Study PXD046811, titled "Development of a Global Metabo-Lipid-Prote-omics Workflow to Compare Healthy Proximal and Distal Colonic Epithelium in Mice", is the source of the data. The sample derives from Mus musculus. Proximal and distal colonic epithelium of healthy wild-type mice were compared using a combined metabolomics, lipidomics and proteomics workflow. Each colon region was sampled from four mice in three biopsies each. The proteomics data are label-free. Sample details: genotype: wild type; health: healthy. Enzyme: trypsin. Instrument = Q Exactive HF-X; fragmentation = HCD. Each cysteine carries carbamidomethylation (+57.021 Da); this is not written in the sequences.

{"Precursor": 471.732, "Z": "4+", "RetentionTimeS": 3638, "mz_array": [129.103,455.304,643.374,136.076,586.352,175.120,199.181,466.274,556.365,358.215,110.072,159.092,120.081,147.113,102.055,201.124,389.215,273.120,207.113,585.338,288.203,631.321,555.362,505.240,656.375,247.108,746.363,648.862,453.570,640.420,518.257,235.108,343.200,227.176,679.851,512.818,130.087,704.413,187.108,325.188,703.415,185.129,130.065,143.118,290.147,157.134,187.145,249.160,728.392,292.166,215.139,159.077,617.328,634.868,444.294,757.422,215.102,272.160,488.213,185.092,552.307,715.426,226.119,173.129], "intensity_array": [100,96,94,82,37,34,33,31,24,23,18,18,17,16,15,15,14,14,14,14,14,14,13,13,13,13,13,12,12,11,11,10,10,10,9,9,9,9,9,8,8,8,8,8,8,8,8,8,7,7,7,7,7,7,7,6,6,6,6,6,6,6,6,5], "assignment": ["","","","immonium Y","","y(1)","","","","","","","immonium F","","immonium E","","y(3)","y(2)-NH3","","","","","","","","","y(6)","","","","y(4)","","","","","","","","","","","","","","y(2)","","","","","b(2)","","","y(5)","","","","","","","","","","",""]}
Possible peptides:
* YKTPDEEFKEVEVDR (0.99)
Formula: C83H126N20O30
Matched intensity: 20%
Bonds covered: 7 of 14
Source protein: Collagen alpha-1(XII) chain (Col12a1, Q60847)
Location: 1600-1614
Precursor neutral mass: 1882.899 Da
Stretches of unproven order: Y1-K2, T3-K9